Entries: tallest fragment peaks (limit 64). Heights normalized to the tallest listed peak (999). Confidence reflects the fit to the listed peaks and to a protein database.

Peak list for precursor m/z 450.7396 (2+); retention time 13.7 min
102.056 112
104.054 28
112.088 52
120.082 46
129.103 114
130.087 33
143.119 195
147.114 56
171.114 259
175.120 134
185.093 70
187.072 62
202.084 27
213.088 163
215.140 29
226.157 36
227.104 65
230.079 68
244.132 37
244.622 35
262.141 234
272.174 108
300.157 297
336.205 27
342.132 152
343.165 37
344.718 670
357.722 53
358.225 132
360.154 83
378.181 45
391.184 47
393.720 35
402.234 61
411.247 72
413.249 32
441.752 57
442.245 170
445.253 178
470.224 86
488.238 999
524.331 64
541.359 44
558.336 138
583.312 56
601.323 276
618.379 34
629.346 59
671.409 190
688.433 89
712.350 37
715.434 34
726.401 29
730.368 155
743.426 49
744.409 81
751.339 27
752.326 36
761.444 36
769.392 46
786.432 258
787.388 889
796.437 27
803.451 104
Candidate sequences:
1) LGELPEDK (prob. 99%)
Chemical formula: C39H65N9O15 | Bonds covered: 7 of 7 | Protein: Pyridine nucleotide-disulfide oxidoreductase (C3Y92_12115, A0A4P6HL50) | Location: 512-519 | Measured neutral mass: 899.465 Da | Stretches of unproven order: none
Interpreted peaks: y1 147.114 | y2 262.141 | y3 391.184 | y4 488.238 | y4²⁺ 244.622 | y5 601.323 | y6 730.368 | y7 787.388 | b2 171.114 | b3 300.157 | y1-H2O 129.103 | y1-NH3 130.087 | y2-H2O 244.132 | y4-H2O 470.224 | y5-H2O 583.312 | y6-H2O 712.350 | a2 143.119 | internal-GE 187.072 | internal-PE 227.104 | internal-PED 342.132 | immonium E 102.056

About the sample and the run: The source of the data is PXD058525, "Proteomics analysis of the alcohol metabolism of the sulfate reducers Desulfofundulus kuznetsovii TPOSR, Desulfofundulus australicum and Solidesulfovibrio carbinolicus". Conditions of this sample: material: cells; genotype: wild type; treatment: electron donor: ethanol; dose: 20 mM; medium: sulfate basal medium with cobalt and vitamin B12; time: mid-exponential phase. Proteolytic enzyme: trypsin. The instrument was Orbitrap Exploris 480, and the fragmentation method was HCD.